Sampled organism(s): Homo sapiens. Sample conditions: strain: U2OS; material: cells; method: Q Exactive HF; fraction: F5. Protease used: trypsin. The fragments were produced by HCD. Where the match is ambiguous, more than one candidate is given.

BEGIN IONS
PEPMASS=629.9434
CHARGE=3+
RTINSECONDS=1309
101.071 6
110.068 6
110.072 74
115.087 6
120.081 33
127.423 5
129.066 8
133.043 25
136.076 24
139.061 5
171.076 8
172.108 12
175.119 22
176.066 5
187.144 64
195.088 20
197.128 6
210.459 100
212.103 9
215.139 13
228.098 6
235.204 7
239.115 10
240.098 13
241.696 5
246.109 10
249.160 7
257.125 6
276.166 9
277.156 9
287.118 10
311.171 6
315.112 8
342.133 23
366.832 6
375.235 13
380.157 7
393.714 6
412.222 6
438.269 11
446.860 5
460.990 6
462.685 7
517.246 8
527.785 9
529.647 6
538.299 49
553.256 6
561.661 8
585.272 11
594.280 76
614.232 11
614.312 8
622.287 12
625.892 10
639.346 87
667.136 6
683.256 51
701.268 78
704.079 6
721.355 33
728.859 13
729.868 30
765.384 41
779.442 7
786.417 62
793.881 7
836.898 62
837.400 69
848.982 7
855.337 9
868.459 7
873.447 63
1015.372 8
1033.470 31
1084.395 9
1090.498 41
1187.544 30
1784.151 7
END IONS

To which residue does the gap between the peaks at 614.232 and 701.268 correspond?
Observed 87.036, residue mass 87.032, matched to serine (S).

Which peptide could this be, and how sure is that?
GHGTC[Carbamidomethyl]TSPGC[Carbamidomethyl]SFTYVTR
Probability correct: 99%

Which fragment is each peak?
110.072 -> imm H, 120.081 -> imm F, 133.043 -> imm C(cam), 136.076 -> imm Y, 175.119 -> y1, 195.088 -> b2, 276.166 -> y2, 311.171 -> y5-H2O²⁺, 315.112 -> int(PGC[Carbamidomethyl]), 342.133 -> b7-H2O²⁺, 375.235 -> y3, 393.714 -> y6²⁺, 517.246 -> y8²⁺, 538.299 -> y4, 585.272 -> y10-H2O²⁺, 594.280 -> y10²⁺, 614.232 -> b6, 639.346 -> y5, 683.256 -> b7-H2O, 701.268 -> b7, 786.417 -> y6, 855.337 -> b9, 873.447 -> y7, 1015.372 -> b10, 1033.470 -> y8, 1084.395 -> b11-H2O, 1090.498 -> y9, 1187.544 -> y10

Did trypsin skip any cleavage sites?
It has none.